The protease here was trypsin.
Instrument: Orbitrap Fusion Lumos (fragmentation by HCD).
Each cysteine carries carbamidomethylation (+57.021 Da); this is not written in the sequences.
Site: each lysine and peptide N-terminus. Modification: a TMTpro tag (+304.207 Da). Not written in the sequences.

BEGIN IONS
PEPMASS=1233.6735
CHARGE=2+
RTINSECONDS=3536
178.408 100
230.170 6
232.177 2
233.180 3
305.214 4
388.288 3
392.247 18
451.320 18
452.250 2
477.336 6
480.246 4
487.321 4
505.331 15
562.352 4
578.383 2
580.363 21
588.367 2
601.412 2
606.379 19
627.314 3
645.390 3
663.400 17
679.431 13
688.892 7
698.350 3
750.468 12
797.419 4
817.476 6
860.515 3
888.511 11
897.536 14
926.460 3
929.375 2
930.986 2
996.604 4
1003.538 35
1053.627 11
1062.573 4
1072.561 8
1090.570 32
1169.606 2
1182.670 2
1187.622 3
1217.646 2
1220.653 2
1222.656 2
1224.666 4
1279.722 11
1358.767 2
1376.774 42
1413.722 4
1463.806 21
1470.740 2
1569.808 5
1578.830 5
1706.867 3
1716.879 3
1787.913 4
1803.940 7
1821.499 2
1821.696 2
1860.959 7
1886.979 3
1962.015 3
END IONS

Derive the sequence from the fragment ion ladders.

Precursor neutral mass is 2465.332 Da (m/z 1233.6735, charge state 2+).

y series (read from the C-terminus; start 19.018, water plus a proton):
y1 451.320: +432.302 = K(+304.21)
y2 580.363: +129.043 = E
y3 679.431: +99.068 = V
y4 750.468: +71.037 = A
y5 897.536: +147.068 = F
y6 996.604: +99.068 = V
y7 1053.627: +57.023 = G
y8 1182.670: +129.043 = E
y9 1279.722: +97.052 = P
y10 1376.774: +97.052 = P
y11 1463.806: +87.032 = S
y12 1578.830: +115.024 = D
y ion 1803.940: +225.110 = a gap that fits P + Q (order open)
y ion 1860.959: +57.019 = G
y ion 1962.015: +101.056 = T
From the last y ion to the intact peptide (MH+): 504.32 = a gap that fits L/I + S, or T + V, after taking off the terminal +304.21 (order open)

b series | from N-terminus | start H+ (1.007):
b1 392.247: +391.240 = S with the terminal +304.21
b2 505.331: +113.084 = L/I
b3 606.379: +101.048 = T
b4 663.400: +57.021 = G
b6 817.476: +154.076 = a gap that fits G + P (order open)
b7 888.511: +71.035 = A
b8 1003.538: +115.027 = D
b9 1090.570: +87.032 = S
b10 1187.622: +97.052 = P
b12 1413.722: +226.100 = a gap that fits E + P (order open)
b13 1470.740: +57.018 = G
b14 1569.808: +99.068 = V
b15 1716.879: +147.071 = F
b16 1787.913: +71.034 = A
b17 1886.979: +99.066 = V
Subtracting water and the last b ion from MH+: 561.35 = a gap that fits E + K(+304.21) (order open)

That gives SLTG[gap 154.076]ADSPPEGVFAVEK; these steps do not settle the rest. L = Leu or Ile.

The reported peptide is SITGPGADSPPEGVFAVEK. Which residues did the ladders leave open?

PG weighs 154.074, for the gap of 154.076.
The peptide's calculated mass is 2465.330 Da.

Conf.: 0.99
Peaks accounted for:
- 451.32: y(1)
- 580.36: y(2)
- 679.43: y(3)
- 750.47: y(4)
- 897.54: y(5)
- 996.60: y(6)
- 1053.63: y(7)
- 1182.67: y(8)
- 1279.72: y(9)
- 1376.77: y(10)
- 688.89: y(10)(2+)
- 1463.81: y(11)
- 1578.83: y(12)
- 1803.94: y(15)
- 1860.96: y(16)
- 930.99: y(16)(2+)
- 1962.02: y(17)
- 392.25: b(1)
- 505.33: b(2)
- 606.38: b(3)
- 663.40: b(4)
- 817.48: b(6)
- 888.51: b(7)
- 1003.54: b(8)
- 1090.57: b(9)
- 1187.62: b(10)
- 1413.72: b(12)
- 1470.74: b(13)
- 1569.81: b(14)
- 1716.88: b(15)
- 1787.91: b(16)
- 1886.98: b(17)
- 562.35: y(2)-H2O
- 1358.77: y(10)-H2O
- 487.32: b(2)-H2O
- 588.37: b(3)-H2O
- 645.39: b(4)-H2O
- 1072.56: b(9)-H2O
- 1169.61: b(10)-H2O
- 477.34: a(2)
- 578.38: a(3)
- 860.52: a(7)
- 1062.57: a(9)
- 1224.67: precursor-H2O(2+)
- 480.25: int PPEGV
- 627.31: int PPEGVF
- 305.21: tag ion